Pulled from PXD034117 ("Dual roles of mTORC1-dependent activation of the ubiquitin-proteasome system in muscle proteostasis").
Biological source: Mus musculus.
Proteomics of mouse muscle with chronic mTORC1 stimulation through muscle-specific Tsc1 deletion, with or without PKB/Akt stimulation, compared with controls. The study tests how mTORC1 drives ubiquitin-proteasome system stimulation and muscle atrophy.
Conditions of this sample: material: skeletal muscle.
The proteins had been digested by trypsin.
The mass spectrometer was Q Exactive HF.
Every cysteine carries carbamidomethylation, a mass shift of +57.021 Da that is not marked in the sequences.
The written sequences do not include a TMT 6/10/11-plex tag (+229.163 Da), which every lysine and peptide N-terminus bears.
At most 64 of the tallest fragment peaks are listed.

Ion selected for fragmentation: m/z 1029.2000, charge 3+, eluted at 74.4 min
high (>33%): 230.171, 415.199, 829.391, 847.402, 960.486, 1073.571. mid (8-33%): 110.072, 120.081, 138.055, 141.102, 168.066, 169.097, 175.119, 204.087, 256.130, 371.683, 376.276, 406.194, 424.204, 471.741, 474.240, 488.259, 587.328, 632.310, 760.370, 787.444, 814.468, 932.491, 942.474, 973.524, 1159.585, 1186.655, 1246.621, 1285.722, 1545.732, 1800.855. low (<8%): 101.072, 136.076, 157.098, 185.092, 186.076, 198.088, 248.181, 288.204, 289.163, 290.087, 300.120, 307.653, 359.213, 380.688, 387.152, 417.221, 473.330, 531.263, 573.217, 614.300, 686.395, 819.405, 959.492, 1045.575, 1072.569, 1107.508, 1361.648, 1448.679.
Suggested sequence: EDGTQSLIIVPASPSDSGEWTVVAQNR (confident)
PTMs: only the fixed ones
Chemical formula: C130[13C]4H214N35[15N]O47
From protein: Titin (Ttn, A2ASS6)
Residues: 1515-1541
Measured neutral mass: 3084.578 Da
Order taken from the database: P11-S13, G18-E19
Peak identities: 960.486 (b7), 847.402 (b6), 829.391 (b6-H2O), 1073.571 (b8), 230.171 (intact tag), 760.370 (b5), 1246.621 (y11), 942.474 (b7-H2O), 1186.655 (b9), 488.259 (y4), 632.310 (b4), 1800.855 (y17), 587.328 (y5), 1545.732 (y14), 973.524 (y8), 932.491 (a7), 474.240 (b2), 169.097 (internal-PA), 787.444 (y7), 175.119 (y1), 256.130 (internal-PAS), 141.102 (internal-PA-CO), 1159.585 (y10), 1285.722 (b10), 686.395 (y6), 573.217 (internal-PSDSGE), 531.263 (b3), 1045.575 (a8), 819.405 (a6), 614.300 (b4-H2O), 300.120 (internal-PSD), 185.092 (internal-SP), 417.221 (y3), 387.152 (internal-SPSD), 359.213 (b1), 1361.648 (y12), 1448.679 (y13), 101.072 (immonium Q), 157.098 (internal-SP-CO), 289.163 (y2)